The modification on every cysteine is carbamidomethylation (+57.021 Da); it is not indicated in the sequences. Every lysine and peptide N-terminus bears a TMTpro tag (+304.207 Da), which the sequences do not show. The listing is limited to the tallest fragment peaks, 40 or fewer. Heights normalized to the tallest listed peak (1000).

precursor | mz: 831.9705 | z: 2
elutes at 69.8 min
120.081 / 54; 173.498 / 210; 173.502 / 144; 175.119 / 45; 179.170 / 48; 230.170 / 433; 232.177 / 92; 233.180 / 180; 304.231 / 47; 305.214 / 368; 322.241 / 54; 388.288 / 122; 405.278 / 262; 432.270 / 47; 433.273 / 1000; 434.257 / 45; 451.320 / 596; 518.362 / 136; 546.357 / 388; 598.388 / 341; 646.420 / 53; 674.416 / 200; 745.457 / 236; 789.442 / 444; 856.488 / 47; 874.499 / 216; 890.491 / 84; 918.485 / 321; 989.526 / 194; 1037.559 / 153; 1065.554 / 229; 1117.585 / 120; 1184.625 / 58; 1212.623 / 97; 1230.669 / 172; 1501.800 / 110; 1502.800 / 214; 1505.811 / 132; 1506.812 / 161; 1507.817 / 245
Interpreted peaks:
y1 451.320
y2 598.388
y3 745.457
y4 874.499
y5 989.526
y6 1117.585
y7 1230.669
b1 433.273
b2 546.357
b3 674.416
b4 789.442
b5 918.485
b6 1065.554
b7 1212.623
y4-H2O 856.488
a1 405.278
a2 518.362
a3 646.420
a5 890.491
a6 1037.559
a7 1184.625
Imm-F 120.081
cleaved tag 305.214
Leading candidate: QIQDEFFK (confidence 99%)
Modified residues: only the fixed ones | Precursor mass error: -0.6 ppm | Share of listed intensity explained: 71% | Source protein: Damage-control phosphatase ARMT1 (Armt1, Q6AYT5) | Location: 175-182 | Observed mass: 1661.926 Da | Stretches of unproven order: none

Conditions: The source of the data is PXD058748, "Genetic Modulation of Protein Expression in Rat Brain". Species sampled: Rattus norvegicus. Sample details: material: whole brain. The enzyme used for digestion was trypsin. MS instrument: Orbitrap Fusion | fragmentation: HCD.